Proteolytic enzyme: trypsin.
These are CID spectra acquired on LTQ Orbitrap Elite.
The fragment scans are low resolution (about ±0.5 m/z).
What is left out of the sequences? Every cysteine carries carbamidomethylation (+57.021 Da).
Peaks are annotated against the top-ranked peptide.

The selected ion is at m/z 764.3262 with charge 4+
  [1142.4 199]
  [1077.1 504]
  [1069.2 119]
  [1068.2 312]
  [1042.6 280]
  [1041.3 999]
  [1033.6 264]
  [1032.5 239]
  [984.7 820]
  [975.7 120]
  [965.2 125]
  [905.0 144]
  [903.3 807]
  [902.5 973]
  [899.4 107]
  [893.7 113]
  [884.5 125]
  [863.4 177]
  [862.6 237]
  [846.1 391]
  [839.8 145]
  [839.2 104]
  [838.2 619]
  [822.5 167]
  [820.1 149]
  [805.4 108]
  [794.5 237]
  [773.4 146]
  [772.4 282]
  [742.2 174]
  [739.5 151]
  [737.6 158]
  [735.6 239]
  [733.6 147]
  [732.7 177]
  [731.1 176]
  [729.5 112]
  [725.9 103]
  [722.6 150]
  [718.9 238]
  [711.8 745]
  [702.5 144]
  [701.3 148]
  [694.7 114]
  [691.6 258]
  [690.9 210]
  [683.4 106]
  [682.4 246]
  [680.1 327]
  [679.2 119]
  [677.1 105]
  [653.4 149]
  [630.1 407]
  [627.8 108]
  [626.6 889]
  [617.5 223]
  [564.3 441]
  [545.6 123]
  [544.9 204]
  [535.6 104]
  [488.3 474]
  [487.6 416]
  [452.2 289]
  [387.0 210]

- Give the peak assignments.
  682.4 [y6], 564.3 [y11^2], 630.1 [y12^2], 794.5 [y15^2], 838.2 [y16^2], 902.5 [y17^2], 1041.3 [y19^2], 701.3 [b7], 772.4 [b8], 487.6 [b10^2], 544.9 [b11^2], 626.6 [b12^2], 690.9 [b13^2], 773.4 [b8+i]

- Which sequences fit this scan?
  RTSPSDGAMANYESTEVMGDGESAHDSPR (99%)

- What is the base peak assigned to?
  Ion y19^2 is the peak at m/z 1041.3: the last 19 residues (NYESTEVMGDGESAHDSPR), charge 2+.

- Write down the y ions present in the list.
  y6, y11, y12, y15, y16, y17 and y19.